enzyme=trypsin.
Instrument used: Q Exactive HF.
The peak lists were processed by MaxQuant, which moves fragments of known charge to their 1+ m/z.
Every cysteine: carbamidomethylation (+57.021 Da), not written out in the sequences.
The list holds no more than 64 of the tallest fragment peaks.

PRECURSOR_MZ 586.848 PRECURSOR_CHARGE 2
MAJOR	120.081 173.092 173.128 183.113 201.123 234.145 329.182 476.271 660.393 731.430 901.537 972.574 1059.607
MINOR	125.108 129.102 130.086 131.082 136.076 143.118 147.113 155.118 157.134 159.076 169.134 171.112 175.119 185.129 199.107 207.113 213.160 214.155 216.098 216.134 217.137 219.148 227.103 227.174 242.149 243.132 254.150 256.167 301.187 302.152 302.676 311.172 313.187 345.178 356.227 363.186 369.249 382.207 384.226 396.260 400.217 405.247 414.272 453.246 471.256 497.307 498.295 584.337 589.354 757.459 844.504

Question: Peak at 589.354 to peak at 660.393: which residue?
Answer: The gap comes to 71.039. The residue that fits is alanine (A), residue mass 71.037.

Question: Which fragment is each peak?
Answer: 147.113 = y1, 234.145 = y2, 363.186 = y3, 476.271 = y4, 589.354 = y5, 660.393 = y6, 731.430 = y7, 901.537 = y9, 972.574 = y10, 1059.607 = y11, 201.123 = b2, 329.182 = b4, 584.337 = b7, 129.102 = y1-18, 130.086 = y1-17, 216.134 = y2-18, 345.178 = y3-18, 183.113 = b2-18, 254.150 = b3-18, 311.172 = b4-18, 173.128 = a2, 301.187 = a4, 131.082 = internal-SA-28, 143.118 = internal-GI-28, 157.134 = internal-IA-28, 159.076 = internal-SA, 171.112 = internal-GI, 185.129 = internal-IA, 216.098 = internal-SAG, 227.174 = internal-IL, 242.149 = internal-AGI, 243.132 = internal-LE, 256.167 = internal-IAA, 313.187 = internal-AGIA, 369.249 = internal-IAAI

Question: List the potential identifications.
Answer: LSAGIAAILESK
Match probability: 0.99
Alternative assignments: none found

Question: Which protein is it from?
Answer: Uncharacterized protein (LOC100834365, I1IV54), residues 77 to 88.

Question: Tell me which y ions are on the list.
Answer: y1, y2, y3, y4, y5, y6, y7, y9, y10 and y11.

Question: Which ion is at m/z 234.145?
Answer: That peak, m/z 234.145, is y2: the last 2 residues (SK), charge 1+.

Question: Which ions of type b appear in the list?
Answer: b2, b4 and b7.